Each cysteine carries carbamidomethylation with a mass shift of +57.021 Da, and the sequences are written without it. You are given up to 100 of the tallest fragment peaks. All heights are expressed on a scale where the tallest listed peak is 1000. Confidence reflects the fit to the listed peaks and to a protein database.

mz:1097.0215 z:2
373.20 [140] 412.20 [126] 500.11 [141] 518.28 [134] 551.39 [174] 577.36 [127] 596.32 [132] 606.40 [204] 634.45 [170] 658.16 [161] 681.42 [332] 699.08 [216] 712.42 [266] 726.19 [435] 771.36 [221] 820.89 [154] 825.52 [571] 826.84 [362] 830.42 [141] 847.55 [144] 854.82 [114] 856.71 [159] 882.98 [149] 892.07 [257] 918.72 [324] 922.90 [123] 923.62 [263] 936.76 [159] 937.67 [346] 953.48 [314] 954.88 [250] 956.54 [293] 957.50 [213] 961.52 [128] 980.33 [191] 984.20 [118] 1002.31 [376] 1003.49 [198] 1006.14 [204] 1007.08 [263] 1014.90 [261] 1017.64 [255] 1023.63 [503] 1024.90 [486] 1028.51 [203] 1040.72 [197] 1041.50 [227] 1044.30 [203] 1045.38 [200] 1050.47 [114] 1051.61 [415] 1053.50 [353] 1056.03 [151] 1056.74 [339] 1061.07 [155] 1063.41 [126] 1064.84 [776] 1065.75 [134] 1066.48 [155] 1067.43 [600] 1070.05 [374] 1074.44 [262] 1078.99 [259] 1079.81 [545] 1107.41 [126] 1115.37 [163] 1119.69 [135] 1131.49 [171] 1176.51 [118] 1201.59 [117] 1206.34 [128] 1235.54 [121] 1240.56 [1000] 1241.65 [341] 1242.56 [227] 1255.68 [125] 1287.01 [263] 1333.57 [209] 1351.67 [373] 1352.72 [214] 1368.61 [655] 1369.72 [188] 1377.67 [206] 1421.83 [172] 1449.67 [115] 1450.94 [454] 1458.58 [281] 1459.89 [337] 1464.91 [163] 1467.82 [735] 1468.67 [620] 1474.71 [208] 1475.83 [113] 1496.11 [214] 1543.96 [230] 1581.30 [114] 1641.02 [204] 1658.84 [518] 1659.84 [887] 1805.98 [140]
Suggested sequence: IAGEQNIVQTM[Oxidation]KETVGESNE - confident, 99%
Error: +0.8 ppm
Protein match: Phosphate acyltransferase (plsX, P65738)
Location: 309-328
Protein's organism: Staphylococcus aureus
Stretches of unproven order: A2-I7, T10-M11, K12-V15, G16-N19
Assignments: 1240.56 y(11); 1467.82 y(13); 1368.61 y(12); 1468.67 y(13)+i; 825.52 b(8); 1658.84 b(15); 1023.63 b(19)^2; 1241.65 y(11)+i; 953.48 b(9); 1040.72 y(19)^2; 1369.72 y(12)+i; 596.32 b(6)-NH3; 1201.59 b(11); 1449.67 y(13)-H2O

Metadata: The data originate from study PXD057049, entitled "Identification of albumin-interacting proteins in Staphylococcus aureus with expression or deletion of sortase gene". The sample derives from Staphylococcus aureus. Recorded for this sample: genotype: srtA deletion; treatment: albumin bait; extract: albumin pull-down. Enzyme: trypsin. Instrument = LTQ Orbitrap Elite; fragmentation = CID. Fragment tolerance: 0.5 m/z.